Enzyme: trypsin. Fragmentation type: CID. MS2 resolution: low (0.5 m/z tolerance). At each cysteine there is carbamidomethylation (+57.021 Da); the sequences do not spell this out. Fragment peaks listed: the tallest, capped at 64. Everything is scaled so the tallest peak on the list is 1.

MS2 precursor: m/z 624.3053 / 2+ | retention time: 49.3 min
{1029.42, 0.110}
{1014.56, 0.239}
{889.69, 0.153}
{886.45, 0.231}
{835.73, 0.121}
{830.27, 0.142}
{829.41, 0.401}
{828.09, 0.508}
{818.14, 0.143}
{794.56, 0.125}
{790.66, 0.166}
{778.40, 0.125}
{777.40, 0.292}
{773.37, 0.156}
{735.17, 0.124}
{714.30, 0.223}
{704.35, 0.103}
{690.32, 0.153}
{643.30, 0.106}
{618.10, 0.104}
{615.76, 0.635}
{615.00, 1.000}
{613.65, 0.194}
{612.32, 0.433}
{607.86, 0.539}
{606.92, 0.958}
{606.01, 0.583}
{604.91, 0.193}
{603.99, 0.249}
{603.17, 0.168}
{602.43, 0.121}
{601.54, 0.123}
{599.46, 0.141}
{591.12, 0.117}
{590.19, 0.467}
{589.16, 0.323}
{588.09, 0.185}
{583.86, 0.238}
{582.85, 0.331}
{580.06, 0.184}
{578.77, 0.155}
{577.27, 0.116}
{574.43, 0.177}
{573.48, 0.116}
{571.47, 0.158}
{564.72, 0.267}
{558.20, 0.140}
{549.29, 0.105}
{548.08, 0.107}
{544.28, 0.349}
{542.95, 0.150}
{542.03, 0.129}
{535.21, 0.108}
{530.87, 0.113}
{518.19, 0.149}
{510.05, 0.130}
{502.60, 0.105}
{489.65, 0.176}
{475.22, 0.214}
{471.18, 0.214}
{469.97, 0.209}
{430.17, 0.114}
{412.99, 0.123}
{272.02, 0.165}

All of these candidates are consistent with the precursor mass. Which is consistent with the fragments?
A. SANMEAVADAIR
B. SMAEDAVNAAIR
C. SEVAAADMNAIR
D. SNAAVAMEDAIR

Answer: B
Match counts for b and y ions: 2 for A, 10 for B, 3 for C and 2 for D.

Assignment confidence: high, 99%
What each peak is:
mz,ion
272.02,b3-H2O
430.17,y4
544.28,y5
615.00,p-H2O^2
643.30,y6
704.35,b7
714.30,y7
818.14,b8
829.41,y8
830.27,y8+i
1029.42,y10